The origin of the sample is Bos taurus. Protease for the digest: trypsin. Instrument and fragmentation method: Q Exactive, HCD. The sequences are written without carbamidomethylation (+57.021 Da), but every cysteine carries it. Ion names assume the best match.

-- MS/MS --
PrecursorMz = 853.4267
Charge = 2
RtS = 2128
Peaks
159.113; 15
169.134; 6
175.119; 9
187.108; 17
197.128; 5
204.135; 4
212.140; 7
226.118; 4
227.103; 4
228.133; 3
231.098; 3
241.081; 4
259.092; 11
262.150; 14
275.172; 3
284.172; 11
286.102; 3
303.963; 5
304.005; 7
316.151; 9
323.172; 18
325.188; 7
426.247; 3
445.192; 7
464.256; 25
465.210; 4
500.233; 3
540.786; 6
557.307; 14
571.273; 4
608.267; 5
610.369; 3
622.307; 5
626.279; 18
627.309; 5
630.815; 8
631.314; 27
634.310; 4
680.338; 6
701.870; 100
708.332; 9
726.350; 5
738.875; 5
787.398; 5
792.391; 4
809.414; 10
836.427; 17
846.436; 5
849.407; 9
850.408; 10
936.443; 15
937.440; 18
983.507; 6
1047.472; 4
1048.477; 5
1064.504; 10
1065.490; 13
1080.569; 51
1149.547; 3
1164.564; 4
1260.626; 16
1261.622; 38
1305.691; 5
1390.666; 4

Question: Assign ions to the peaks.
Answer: {"204.135": "y2 +GK", "275.172": "y3 +A", "557.307": "y6 +PAN", "787.398": "y8 +TE", "983.507": "y10 +PV", "1080.569": "y11 +P", "540.786": "y11²⁺", "1305.691": "y13 +PQ", "701.870": "y14²⁺ +P", "626.279": "b6", "1149.547": "b11", "187.108": "y2-NH3", "286.102": "b3-H2O", "608.267": "b6-H2O", "323.172": "internal PPQ"}

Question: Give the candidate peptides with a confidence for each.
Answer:
#1 SSEPPQPPVTEPANAGK (confidence 0.99)

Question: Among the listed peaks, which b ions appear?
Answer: b6 and b11.

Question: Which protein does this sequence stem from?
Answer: General transcription factor II-I (GTF2I, A7MB80), residues 306 to 322.